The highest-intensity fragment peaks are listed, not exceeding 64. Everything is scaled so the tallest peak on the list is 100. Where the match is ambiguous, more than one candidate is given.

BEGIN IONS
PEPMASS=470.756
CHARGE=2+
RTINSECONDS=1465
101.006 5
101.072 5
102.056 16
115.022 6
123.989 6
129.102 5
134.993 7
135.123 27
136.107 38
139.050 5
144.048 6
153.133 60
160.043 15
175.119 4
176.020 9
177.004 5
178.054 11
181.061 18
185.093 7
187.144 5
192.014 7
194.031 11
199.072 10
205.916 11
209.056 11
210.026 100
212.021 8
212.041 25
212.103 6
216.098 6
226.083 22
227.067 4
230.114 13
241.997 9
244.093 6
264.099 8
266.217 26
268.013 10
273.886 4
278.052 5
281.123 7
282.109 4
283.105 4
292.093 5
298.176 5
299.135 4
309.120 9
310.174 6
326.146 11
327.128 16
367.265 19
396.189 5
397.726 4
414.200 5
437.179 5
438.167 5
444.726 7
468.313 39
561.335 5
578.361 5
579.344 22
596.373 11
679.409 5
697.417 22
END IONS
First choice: ENTQTTIK(+6) (very strong, 99%)
Modified residues: a heavy SILAC label on K8 | Formula: C32[13C]6H67N11O16 | Calculated mass: 939.4969 Da | Backbone bonds with an ion: 6 of 7 | Species: Mus musculus | Order not shown by the fragments: E1-N2
Fragment ions: {"imm. Q": 101.072, "a1": 102.056, "y1-H2O": 135.123, "y1-NH3": 136.107, "y1": 153.133, "internal-TQ-H2O": 212.103, "a2": 216.098, "b2-H2O": 226.083, "b2-NH3": 227.067, "internal-TQ": 230.114, "b2": 244.093, "y2": 266.217, "b3-H2O": 327.128, "y3": 367.265, "y7-NH3++": 397.726, "y4": 468.313, "y5-H2O": 578.361, "y5-NH3": 579.344, "y5": 596.373, "y6-H2O": 679.409, "y6": 697.417}

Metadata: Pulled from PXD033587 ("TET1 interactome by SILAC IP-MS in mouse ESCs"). The sample is from Mus musculus. Sample conditions: material: embryonic stem cells; silac mix: Tet1 FLAG IP (light) vs empty vector IP (heavy). The proteins had been digested by trypsin. Spectra were acquired by HCD fragmentation; the instrument was LTQ Orbitrap Velos.